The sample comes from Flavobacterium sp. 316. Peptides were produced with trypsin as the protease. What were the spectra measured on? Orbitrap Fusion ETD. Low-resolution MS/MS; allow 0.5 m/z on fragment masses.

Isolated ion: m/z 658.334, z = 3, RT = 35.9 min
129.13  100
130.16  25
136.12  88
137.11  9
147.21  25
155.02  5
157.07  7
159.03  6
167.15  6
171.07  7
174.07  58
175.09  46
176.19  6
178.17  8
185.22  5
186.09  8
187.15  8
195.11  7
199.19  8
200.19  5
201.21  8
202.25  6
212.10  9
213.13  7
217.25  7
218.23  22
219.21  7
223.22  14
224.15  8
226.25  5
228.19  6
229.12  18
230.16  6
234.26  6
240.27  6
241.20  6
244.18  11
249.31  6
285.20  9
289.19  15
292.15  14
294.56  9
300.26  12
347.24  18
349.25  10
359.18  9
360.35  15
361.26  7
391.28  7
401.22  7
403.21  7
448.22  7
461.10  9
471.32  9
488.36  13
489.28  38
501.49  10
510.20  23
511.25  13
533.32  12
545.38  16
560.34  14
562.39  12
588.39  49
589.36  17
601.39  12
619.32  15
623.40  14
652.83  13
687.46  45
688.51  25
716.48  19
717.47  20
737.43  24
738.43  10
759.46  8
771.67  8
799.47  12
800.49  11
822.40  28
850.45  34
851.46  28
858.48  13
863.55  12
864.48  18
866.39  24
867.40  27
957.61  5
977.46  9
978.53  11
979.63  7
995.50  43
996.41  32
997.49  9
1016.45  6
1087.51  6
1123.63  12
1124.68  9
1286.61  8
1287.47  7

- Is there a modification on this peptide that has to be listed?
  None.

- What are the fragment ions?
  347.24 y(3) +GDR | 174.07 y(3) 2+ | 510.20 y(4) +Y | 623.40 y(5) +L | 737.43 y(6) +N | 866.39 y(7) +E | 995.50 y(8) +E | 1123.63 y(9) +K | 562.39 y(9) 2+ | 1286.61 y(10) +Y | 489.28 b(4) | 588.39 b(5) +V | 687.46 b(6) +V | 850.45 b(7) +Y | 978.53 b(8) +K | 157.07 y(1)-H2O | 977.46 y(8)-H2O | 401.22 b(3)-NH3 | 471.32 b(4)-H2O | 545.38 b(9)-H2O 2+ | 129.13 a(1) | 560.34 a(5) | 136.12 immonium Y | 589.36 b(5) M+1 | 688.51 b(6) M+1 | 738.43 y(6) M+1 | 979.63 b(8) M+1 | 996.41 y(8) M+1 | 1124.68 y(9) M+1 | 1287.47 y(10) M+1

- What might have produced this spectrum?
  RFNAVVYKEENLYGDR - 99%